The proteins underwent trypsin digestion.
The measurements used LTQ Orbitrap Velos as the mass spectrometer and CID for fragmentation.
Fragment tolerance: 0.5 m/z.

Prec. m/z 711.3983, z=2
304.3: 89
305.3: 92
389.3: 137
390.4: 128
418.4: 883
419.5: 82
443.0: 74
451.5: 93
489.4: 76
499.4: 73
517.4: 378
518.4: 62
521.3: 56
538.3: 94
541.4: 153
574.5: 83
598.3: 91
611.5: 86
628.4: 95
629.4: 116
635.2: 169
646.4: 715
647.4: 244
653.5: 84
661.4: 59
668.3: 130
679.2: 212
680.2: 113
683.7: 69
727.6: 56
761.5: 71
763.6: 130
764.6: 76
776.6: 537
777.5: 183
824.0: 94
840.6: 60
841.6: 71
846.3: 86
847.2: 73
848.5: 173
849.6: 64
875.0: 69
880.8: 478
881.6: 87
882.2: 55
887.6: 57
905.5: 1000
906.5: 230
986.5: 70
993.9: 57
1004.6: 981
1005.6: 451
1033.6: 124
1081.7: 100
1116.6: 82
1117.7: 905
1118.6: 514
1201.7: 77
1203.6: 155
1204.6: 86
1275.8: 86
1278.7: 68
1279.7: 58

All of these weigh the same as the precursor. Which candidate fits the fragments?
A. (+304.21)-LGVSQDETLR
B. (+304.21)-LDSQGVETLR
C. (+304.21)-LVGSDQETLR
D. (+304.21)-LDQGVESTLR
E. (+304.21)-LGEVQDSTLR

Answer: C, (+304.21)-LVGSDQETLR.

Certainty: high, 99%
Peaks accounted for: y3 = 389.3; y5 = 646.4; y6 = 761.5; y7 = 848.5; y8 = 905.5; y9 = 1004.6; b1 = 418.4; b2 = 517.4; b3 = 574.5; b4 = 661.4; b5 = 776.6; b7 = 1033.6; y5-H2O = 628.4; y5-NH3 = 629.4; y9-H2O = 986.5; b2-H2O = 499.4; b8-H2O = 1116.6; a2 = 489.4; b1 13C = 419.5; y5 13C = 647.4; b5 13C = 777.5; y7 13C = 849.6; y8 13C = 906.5; y9 13C = 1005.6